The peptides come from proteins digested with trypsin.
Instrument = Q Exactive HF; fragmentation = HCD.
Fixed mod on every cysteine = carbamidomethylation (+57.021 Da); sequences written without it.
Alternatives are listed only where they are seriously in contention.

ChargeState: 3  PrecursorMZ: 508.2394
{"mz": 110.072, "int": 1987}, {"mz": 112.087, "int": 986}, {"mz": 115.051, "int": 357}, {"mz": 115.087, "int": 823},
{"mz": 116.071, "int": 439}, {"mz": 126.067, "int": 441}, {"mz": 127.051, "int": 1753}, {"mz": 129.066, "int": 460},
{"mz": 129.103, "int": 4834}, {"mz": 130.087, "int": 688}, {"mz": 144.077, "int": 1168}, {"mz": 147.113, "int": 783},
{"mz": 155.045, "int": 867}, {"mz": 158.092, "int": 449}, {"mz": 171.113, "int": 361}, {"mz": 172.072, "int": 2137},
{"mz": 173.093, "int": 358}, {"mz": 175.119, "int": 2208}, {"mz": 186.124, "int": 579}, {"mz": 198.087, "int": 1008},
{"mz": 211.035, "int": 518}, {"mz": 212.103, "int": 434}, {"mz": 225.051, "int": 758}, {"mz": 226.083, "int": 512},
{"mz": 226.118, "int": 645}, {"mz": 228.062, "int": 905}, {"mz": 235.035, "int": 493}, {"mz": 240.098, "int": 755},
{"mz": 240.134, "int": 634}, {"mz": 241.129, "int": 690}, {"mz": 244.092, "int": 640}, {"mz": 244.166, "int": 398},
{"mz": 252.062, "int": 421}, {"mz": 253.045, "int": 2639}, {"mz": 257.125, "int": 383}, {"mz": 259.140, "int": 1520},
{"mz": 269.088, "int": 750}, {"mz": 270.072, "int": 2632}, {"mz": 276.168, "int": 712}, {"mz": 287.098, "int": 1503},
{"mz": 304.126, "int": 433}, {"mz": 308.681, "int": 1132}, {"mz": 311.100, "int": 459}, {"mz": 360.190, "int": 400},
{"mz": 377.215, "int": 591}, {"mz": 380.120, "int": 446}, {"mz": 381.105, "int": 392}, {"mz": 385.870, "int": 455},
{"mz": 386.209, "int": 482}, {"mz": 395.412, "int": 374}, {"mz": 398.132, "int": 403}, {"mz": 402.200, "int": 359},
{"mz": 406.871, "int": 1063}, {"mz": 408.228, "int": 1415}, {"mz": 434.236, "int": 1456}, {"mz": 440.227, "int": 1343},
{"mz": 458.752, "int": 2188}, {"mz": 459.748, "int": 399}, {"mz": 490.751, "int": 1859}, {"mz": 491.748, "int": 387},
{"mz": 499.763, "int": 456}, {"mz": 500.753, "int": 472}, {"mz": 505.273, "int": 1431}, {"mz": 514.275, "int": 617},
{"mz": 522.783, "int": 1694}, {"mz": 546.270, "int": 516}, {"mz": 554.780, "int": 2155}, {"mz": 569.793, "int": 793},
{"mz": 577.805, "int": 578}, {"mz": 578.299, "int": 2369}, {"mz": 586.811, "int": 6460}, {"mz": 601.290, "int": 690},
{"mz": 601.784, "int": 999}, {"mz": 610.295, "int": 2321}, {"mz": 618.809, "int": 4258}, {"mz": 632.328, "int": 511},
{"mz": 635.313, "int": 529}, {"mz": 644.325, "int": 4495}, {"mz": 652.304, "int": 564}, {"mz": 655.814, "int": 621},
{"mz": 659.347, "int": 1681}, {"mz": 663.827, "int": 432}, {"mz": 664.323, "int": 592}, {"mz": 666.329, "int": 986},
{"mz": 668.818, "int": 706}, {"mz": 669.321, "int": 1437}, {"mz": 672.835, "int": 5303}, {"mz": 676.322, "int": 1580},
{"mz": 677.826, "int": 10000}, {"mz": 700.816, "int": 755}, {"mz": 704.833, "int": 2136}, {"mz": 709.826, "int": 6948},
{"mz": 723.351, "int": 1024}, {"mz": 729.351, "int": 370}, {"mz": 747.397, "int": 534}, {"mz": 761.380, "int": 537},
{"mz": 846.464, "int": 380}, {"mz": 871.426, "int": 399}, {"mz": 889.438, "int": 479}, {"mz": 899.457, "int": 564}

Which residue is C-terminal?
R = arginine.

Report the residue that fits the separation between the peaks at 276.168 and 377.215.
The gap equals 101.047 and corresponds to threonine (T), which has a residue mass of 101.048.

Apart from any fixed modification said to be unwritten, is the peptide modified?
Yes, this peptide carries oxidation on M9.

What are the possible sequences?
NGDQQTRAM(ox)AGTTR - 99%

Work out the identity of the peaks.
Imm-R-NH3 at 112.087, a2+ at 144.077, b2-NH3+ at 155.045, y1-NH3+ at 158.092, b2+ at 172.072, y1+ at 175.119, y2-NH3+ at 259.140, b3-H2O+ at 269.088, b3-NH3+ at 270.072, y2+ at 276.168, b3+ at 287.098, y3-NH3+ at 360.190, y3+ at 377.215, b4-NH3+ at 398.132, y8-CH4SO++ at 408.228, y4+ at 434.236, y8++ at 440.227, y9-CH4SO++ at 458.752, y9++ at 490.751, y5+ at 505.273, int(QQTR) at 514.275, y10-CH4SO++ at 522.783, y10-NH3++ at 546.270, y10++ at 554.780, y11-CH4SO++ at 586.811, y11-NH3++ at 610.295, y11++ at 618.809, y12-CH4SO++ at 644.325, y6+ at 652.304, y7-CH4SO+ at 659.347, y13-CH4SO++ at 672.835, y12++ at 676.322, y13++ at 704.833, y7+ at 723.351

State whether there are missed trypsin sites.
Cleavage did not occur after R7; the total is 1.

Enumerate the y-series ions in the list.
y1, y2, y3, y4, y5, y6, y7, y8, y9, y10, y11, y12 and y13.

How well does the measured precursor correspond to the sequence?
m/z (calc) = 508.2391; error = +0.6 ppm.

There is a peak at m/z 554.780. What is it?
The peak at m/z 554.780 is assigned to y10++, which represents the last 10 residues (QTRAMAGTTR), charge 2+.